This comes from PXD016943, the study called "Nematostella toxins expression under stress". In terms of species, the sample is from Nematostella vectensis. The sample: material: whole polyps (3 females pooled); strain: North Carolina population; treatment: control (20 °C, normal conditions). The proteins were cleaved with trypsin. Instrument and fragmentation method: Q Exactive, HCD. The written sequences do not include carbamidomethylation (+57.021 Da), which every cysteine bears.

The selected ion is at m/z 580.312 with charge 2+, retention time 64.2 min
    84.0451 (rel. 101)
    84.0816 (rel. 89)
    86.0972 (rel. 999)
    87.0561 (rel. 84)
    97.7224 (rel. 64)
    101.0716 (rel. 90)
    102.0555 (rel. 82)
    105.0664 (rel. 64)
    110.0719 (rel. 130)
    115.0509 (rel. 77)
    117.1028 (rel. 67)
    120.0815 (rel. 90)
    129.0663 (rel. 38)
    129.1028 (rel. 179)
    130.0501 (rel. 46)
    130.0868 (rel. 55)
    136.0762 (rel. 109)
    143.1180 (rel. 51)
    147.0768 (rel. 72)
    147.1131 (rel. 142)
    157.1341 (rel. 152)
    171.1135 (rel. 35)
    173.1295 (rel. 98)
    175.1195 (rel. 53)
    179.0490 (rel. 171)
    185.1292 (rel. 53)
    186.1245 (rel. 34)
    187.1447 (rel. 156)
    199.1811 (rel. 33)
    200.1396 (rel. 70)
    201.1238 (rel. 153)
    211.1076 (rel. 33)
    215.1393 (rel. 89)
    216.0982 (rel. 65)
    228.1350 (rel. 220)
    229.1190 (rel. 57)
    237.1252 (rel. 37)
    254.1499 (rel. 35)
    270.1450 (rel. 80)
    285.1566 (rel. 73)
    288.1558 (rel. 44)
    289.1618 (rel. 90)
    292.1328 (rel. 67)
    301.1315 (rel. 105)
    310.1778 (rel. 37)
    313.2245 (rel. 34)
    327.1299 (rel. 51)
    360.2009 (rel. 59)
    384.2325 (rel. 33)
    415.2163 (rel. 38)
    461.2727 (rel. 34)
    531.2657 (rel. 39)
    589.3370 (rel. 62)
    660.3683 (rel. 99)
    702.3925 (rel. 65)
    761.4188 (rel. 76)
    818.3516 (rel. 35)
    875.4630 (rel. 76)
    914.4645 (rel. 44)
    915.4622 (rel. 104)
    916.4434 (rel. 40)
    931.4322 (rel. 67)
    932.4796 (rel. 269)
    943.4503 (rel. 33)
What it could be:
* (carb)-AIGNTAQNSLK: 0.70
Neutral mass: 1158.609 Da
Labelled peaks: 147.1131: y1, 461.2727: y4, 589.3370: y5, 660.3683: y6, 761.4188: y7, 875.4630: y8, 932.4796: y9, 115.0509: b1, 228.1350: b2, 285.1566: b3, 129.1028: y1-H2O, 130.0868: y1-NH3, 914.4645: y9-H2O, 915.4622: y9-NH3, 87.0561: a1, 200.1396: a2, 143.1180: internal-IG-CO, 171.1135: internal-IG, 173.1295: internal-SL-CO, 201.1238: internal-SL, 216.0982: internal-NT, 84.0451: imm. Q-NH3, 84.0816: imm. K-NH3, 86.0972: imm. L/I, 101.0716: imm. Q